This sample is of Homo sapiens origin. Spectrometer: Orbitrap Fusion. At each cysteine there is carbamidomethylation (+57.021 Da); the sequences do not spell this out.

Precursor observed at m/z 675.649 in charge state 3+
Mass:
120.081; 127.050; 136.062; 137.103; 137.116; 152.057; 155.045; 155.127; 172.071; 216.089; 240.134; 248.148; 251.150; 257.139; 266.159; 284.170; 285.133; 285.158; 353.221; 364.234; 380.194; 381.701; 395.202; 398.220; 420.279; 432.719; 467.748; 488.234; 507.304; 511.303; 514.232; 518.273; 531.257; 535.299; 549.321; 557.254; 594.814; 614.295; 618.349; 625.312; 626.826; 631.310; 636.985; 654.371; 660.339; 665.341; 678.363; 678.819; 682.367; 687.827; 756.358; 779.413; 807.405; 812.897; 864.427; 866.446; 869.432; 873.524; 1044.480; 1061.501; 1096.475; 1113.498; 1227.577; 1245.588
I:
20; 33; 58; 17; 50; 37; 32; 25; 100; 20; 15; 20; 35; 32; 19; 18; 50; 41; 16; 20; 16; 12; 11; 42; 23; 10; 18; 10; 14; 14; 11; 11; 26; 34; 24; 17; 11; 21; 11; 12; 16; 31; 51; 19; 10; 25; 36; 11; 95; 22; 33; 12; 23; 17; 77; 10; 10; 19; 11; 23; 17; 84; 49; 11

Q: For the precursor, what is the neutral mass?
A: It comes to 2023.925 Da, via (m/z − 1.00728) × 3.

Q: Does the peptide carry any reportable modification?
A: Yes. On the peptide: phosphorylation on S9, a heavy SILAC label on K15 and a heavy SILAC label on K17.

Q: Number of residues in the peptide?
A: The peptide is 17 residues long.

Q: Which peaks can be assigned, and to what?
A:
- 155.127: y1 +K[Label:13C(6)15N(2)]
- 284.170: y2 +E
- 420.279: y3 +K[Label:13C(6)15N(2)]
- 549.321: y4 +E
- 678.363: y5 +E
- 807.405: y6 +E
- 864.427: y7 +G
- 432.719: y7++
- 172.071: b2 +GN
- 285.158: b3 +L
- 535.299: b5 +LH
- 682.367: b6 +F
- 779.413: b7 +P
- 866.446: b8 +S
- 137.116: y1-H2O
- 266.159: y2-H2O
- 395.202: y6-H2O++
- 488.234: y8-NH3++
- 1061.501: y9-H3PO4
- 531.257: y9-H3PO4++
- 1245.588: y11-H3PO4
- 155.045: b2-NH3
- 518.273: b5-NH3
- 665.341: b6-NH3
- 381.701: b7-NH3++
- 507.304: a5
- 654.371: a6
- 251.150: int(LH)
- 257.139: int(HF-CO)
- 285.133: int(HF)
- 364.234: int(LLH)
- 398.220: int(LHF)
- 511.303: int(LLHF)
- 120.081: imm. F

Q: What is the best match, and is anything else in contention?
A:
1. GNLLHFPSS[Phospho]QGEEEK[Label:13C(6)15N(2)]EK[Label:13C(6)15N(2)] (confidence 98%)

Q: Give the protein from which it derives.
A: TP53-binding protein 1 (TP53BP1, Q12888), residues 1060 to 1076.

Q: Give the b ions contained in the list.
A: b2, b3, b5, b6, b7 and b8.

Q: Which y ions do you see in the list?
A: y1, y2, y3, y4, y5, y6 and y7.